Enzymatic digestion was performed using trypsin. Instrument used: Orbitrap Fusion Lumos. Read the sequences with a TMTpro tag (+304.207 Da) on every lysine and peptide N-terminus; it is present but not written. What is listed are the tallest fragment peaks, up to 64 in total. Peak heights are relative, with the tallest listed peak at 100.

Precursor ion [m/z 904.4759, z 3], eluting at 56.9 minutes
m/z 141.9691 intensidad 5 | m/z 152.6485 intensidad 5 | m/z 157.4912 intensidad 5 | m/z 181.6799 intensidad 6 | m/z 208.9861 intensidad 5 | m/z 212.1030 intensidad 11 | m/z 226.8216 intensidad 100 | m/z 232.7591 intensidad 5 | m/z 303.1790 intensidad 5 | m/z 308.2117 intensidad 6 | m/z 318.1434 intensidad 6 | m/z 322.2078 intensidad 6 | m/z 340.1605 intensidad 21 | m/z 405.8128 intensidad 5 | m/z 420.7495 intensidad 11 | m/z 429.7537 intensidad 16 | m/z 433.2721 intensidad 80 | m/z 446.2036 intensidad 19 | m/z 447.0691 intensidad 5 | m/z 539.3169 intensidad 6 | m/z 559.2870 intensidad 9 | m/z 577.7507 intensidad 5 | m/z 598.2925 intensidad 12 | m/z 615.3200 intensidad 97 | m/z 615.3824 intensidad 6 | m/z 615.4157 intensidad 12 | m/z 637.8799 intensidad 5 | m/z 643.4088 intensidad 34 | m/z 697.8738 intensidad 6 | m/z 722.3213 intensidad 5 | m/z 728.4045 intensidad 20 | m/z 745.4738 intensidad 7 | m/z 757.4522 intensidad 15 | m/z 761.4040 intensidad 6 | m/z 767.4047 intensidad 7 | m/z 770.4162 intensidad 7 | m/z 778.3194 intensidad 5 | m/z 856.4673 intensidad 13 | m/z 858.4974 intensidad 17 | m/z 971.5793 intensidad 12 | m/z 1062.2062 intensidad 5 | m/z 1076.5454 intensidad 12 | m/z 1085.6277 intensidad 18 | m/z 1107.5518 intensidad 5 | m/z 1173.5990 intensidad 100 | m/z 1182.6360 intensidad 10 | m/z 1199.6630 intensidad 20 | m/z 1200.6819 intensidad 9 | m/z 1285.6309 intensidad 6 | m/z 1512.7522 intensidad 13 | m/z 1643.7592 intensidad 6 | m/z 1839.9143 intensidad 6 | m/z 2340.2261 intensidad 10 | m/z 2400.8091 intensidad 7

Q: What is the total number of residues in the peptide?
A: Residue count: 21.

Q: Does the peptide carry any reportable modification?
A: The answer is no.

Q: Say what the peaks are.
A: 212.10 is int(NP), 303.18 is y2, 318.14 is int(PGY), 340.16 is int(PNQ), 433.27 is b1, 446.20 is int(QPGY), 539.32 is int(PINTL), 559.29 is int(PGYQI), 598.29 is y5-NH3, 615.32 is y5, 615.42 is a3, 643.41 is b3, 728.40 is y6, 757.45 is b4, 856.47 is y7, 858.50 is b5, 971.58 is b6, 1076.55 is y9, 1085.63 is b7, 1173.60 is y10, 1182.64 is b8-NH3, 1199.66 is b8, 1512.75 is y13

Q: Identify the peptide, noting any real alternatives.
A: QPINTLNNPNQPGYQIPSQQR
Assignment confidence: almost certain